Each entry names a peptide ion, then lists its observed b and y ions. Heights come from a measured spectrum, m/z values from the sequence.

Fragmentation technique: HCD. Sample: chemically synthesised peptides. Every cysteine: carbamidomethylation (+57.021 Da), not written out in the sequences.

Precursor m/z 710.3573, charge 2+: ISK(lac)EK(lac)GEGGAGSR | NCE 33
<peaks>
175.1190  83 "y1"
201.1234  12 "b2"
319.1725  13 "y3"
390.2096  8 "y4"
504.2525  35 "y6"
530.2820  17 "b4"
610.2993  21 "y11++"
633.2951  12 "y7"
690.3165  100 "y8"
890.4326  75 "y9"
1019.4752  82 "y10"
1219.5913  19 "y11"
1245.5957  16 "b12"
1306.6233  18 "y12"
</peaks>

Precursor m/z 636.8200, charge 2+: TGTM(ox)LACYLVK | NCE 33
<peaks>
147.1128  100 "y1"
159.0764  36 "b2"
246.1812  53 "y2"
260.1241  34 "b3"
359.2653  20 "y3"
407.1595  20 "b4"
522.3286  22 "y4"
591.2807  7 "b6"
682.3593  6 "y5"
1171.5850  6 "y10"
</peaks>

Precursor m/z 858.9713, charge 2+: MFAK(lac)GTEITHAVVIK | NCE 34
<peaks>
147.1128  34 "y1"
260.1969  35 "y2"
279.1162  63 "b2"
350.1533  25 "b3"
359.2653  20 "y3"
458.3337  13 "y4"
529.3708  14 "y5"
550.2694  9 "b4"
607.2908  7 "b5"
666.4297  17 "y6"
684.3983  17 "y12++"
719.9169  8 "y13++"
767.4774  28 "y7"
880.5615  15 "y8"
1110.6517  18 "y10"
1167.6732  100 "y11"
1259.6089  12 "b11"
1358.6772  11 "b12"
1367.7893  20 "y12"
1438.8264  21 "y13"
1457.7457  10 "b13"
</peaks>

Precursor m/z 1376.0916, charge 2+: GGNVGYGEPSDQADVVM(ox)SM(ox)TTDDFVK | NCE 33
<peaks>
229.0931  100 "b3"
508.2766  77 "y4"
623.3035  61 "y5"
1059.4663  55 "y9"
1206.5017  67 "y10"
1305.5701  62 "y11"
</peaks>

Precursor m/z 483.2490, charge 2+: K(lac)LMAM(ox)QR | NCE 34
<peaks>
175.1190  100 "y1"
303.1775  11 "y2"
314.2074  30 "b2"
383.1909  3 "y6++"
445.2479  13 "b3"
450.2129  7 "y3"
521.2501  23 "y4"
652.2905  100 "y5"
765.3746  39 "y6"
</peaks>